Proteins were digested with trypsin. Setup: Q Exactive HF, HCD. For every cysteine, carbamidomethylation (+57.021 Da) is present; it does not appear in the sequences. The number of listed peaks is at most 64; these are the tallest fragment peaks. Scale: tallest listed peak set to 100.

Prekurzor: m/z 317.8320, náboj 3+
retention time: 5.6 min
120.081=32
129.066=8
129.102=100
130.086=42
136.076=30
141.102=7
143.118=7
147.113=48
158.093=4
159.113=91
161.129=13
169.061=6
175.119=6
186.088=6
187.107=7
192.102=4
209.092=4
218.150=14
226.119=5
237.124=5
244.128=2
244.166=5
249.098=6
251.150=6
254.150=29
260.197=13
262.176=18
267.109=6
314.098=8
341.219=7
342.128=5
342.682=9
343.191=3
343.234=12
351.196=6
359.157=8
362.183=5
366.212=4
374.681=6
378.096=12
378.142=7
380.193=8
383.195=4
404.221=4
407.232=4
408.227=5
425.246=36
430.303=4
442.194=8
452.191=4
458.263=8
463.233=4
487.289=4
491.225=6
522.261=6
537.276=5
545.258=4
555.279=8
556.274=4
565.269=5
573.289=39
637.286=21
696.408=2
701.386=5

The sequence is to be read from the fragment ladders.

Precursor record: m/z 317.8320 | charge 3+ | neutral mass 950.474 Da.

We read the y series from the C-terminus, starting from water plus a proton (19.018):
y1 147.113: +128.095 = K
y2 260.197: +113.084 = L/I
y3 407.232: +147.035 = M(+15.99)
y4 522.261: +115.029 = D
y5 637.286: +115.025 = D
Step from the last y ion to MH+: 314.20 = a gap (residues unknown)

Take a proton (1.007) as the start and read the b series from the N-terminus:
b2 187.107: +186.100 = a gap that may be S + V (this step gives no order)
b? 545.258: +358.151 = a gap (residues unknown)
The whole peptide (MH+ - H2O) lies 388.21 above the last b ion, matching a gap (residues unknown)

Between the cleavages of b 187.107 and y 637.286, by the precursor mass: 128.10 = K

That gives <186.100>KDDM(ox)LK; these steps do not settle the rest. L is written for L/I.

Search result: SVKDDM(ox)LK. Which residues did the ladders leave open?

SV accounts for the 186.100 gap (calc. 186.100).
The peptide's calculated mass is 950.474 Da.

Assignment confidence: near certain
Annotation: 129.102 [y1-H2O], 130.086 [y1-NH3], 147.113 [y1], 159.113 [a2], 187.107 [b2], 260.197 [y2], 343.234 [y3-CH4SO], 351.196 [y6-CH4SO++], 359.157 [KDD internal], 374.681 [y6-NH3++], 378.096 [DDM(ox) internal], 383.195 [y6++], 407.232 [y3], 458.263 [y4-CH4SO], 522.261 [y4], 545.258 [b5], 573.289 [y5-CH4SO], 637.286 [y5], 701.386 [y6-CH4SO]